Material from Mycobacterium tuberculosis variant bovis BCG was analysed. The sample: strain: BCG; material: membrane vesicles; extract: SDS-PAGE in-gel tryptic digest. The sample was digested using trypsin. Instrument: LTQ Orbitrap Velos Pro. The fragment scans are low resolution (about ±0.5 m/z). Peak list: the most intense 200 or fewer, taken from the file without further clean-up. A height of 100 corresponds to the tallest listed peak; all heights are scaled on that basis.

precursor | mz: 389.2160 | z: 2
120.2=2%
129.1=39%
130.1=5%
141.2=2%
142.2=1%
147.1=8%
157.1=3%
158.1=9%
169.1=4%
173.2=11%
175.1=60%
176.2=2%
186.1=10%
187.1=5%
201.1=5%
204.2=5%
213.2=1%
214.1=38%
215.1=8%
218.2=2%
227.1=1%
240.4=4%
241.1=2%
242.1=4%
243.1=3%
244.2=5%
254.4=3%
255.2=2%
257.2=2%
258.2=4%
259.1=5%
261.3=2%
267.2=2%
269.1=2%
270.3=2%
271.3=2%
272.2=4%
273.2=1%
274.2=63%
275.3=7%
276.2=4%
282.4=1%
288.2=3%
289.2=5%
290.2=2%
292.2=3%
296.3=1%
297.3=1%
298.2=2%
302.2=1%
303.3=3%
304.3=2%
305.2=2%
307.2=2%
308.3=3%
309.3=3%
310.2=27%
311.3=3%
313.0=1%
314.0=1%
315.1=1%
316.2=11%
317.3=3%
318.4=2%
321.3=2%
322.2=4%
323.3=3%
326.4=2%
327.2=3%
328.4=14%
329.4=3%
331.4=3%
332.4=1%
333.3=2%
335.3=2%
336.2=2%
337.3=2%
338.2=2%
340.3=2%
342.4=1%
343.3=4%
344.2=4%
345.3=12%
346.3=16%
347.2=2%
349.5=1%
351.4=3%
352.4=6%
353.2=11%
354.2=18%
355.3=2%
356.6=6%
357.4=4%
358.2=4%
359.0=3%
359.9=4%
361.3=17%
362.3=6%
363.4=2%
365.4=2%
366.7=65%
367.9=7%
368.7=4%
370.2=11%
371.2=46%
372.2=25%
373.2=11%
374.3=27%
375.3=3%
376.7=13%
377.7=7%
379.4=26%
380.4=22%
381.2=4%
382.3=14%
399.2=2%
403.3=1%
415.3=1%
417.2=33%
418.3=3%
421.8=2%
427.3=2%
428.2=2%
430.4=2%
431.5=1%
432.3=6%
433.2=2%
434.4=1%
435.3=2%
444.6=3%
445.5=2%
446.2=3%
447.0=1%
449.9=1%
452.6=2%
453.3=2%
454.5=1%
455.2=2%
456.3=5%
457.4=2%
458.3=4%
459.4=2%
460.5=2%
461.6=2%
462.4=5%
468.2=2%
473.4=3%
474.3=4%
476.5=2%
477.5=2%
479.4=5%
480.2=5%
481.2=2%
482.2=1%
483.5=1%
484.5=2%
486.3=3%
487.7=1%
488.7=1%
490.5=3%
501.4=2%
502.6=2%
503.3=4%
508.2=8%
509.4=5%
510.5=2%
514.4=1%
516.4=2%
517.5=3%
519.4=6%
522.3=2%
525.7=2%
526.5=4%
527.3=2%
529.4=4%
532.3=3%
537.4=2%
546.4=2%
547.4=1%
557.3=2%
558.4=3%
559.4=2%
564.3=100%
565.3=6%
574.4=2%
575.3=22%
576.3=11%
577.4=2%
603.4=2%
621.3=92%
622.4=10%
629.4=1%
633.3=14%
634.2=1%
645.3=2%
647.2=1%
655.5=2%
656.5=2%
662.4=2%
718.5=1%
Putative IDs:
1. [+57.0215]-VGFAAAGK - favoured, 80%
2. another sequence or form - outside chance, 20%
Precursor neutral mass: 776.417 Da
Marked peaks:
- y6, 564.3
- y7, 621.3
- a1, 129.1
- b2, 214.1
- y5, 417.2
- b3, 361.3
- y4, 346.3
- a2 or y2-H2O, 186.1
- y7 13C, 622.4
- y1, 147.1
- b4, 432.3
- y6 13C, 565.3
- b3 13C, 362.3
- y2, 204.2
- b5, 503.3
- b1, 157.1
- y5 13C, 418.3
- b6, 574.4
- imm(F), 120.2
- b4 13C, 433.2